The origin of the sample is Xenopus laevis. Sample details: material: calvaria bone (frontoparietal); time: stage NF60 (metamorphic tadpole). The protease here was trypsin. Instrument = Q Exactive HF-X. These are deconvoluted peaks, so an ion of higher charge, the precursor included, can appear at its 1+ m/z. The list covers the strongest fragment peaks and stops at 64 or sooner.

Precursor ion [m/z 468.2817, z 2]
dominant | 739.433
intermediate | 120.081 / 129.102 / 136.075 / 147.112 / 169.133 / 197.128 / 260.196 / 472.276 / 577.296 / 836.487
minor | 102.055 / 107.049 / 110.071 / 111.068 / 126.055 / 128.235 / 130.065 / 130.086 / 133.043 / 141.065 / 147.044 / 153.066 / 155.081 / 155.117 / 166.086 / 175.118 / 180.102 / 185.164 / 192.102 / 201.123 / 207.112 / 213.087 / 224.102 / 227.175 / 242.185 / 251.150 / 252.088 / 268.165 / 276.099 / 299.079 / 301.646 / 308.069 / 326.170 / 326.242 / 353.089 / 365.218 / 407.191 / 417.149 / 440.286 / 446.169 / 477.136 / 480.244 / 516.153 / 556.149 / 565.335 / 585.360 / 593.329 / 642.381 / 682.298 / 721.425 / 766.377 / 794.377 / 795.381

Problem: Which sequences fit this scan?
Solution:
1) VPPGLPDLK, firm

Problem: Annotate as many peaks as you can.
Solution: 739.433 [y7], 129.102 [y1-H2O], 836.487 [y8], 260.196 [y2], 169.133 [a2], 472.276 [y4], 577.296 [int. PPGLPD], 147.112 [y1], 197.128 [b2], 480.244 [int. PGLPD], 130.086 [y1-NH3], 213.087 [int. PD], 326.170 [int. LPD], 268.165 [int. PGL], 642.381 [y6], 721.425 [y7-H2O], 593.329 [int. PGLPDL], 365.218 [int. PPGL], 242.185 [y2-H2O], 585.360 [y5], 155.081 [int. PG]

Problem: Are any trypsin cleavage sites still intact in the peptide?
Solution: None.

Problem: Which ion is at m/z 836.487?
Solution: The signal at m/z 836.487 is annotated y8: the last 8 residues (PPGLPDLK), charge 1+.

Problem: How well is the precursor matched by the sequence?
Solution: A theoretical m/z of 468.2817 puts the error at +0.1 ppm.